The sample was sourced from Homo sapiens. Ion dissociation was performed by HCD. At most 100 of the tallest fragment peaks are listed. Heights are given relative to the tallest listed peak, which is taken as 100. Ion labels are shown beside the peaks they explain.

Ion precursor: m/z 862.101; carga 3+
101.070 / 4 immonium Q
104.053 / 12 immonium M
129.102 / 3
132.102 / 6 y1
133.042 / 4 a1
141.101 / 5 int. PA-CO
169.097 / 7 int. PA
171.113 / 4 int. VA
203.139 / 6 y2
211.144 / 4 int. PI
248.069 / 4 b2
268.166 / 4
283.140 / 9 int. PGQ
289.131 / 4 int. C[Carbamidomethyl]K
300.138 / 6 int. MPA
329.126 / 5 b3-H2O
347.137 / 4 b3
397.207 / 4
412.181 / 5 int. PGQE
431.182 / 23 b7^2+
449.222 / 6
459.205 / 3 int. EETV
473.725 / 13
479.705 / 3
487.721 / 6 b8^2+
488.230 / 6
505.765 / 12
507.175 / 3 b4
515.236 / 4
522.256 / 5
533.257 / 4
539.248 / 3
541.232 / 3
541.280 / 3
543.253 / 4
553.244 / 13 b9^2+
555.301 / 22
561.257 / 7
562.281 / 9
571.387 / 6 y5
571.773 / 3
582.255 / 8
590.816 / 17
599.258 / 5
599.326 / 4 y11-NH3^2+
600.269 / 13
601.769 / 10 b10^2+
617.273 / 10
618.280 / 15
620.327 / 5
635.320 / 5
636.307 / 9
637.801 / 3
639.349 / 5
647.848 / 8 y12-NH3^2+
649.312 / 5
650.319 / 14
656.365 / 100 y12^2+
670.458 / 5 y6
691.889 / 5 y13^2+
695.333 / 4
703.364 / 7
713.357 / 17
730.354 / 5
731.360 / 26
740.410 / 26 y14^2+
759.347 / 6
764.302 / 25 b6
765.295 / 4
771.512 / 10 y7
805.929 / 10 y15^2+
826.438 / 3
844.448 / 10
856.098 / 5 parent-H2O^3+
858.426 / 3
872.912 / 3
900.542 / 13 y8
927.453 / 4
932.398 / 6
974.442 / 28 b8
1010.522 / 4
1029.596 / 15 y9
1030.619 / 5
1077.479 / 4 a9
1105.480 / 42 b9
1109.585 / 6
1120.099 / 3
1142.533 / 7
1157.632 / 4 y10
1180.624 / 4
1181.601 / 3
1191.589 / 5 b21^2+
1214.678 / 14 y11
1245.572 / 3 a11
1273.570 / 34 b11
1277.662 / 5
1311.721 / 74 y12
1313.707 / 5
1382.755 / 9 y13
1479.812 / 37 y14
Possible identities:
  C[Carbamidomethyl]SVC[Carbamidomethyl]KEPIMPAPGQEETVRIVAL (almost certain, 99%)
Calculated mass: 2583.2859 Da
Intensity explained: 63%
Species: Homo sapiens
Measured neutral mass: 2583.281 Da